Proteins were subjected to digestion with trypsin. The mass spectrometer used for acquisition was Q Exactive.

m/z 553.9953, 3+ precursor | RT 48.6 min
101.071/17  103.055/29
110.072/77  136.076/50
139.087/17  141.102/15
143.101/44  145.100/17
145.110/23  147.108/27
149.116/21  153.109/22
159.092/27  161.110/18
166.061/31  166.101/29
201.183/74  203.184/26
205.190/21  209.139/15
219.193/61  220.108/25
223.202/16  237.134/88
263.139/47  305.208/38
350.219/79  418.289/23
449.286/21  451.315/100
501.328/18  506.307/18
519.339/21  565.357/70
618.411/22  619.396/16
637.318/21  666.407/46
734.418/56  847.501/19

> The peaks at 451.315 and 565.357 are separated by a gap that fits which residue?
Difference 114.042, in line with asparagine (N) (residue mass 114.043).

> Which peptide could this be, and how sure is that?
VHLVGIDIFTNK(itraq8)
Estimated probability: 99%
Not ruled out: n/a

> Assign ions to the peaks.
451.315	y1
565.357	y2
666.407	y3
237.134	b2
350.219	b3
449.286	b4
506.307	b5
619.396	b6
734.418	b7
847.501	b8
209.139	a2
110.072	immonium H

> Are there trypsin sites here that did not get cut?
No.

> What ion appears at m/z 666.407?
Peak at m/z 666.407, assigned y3: the last 3 residues (TNK), charge 1+.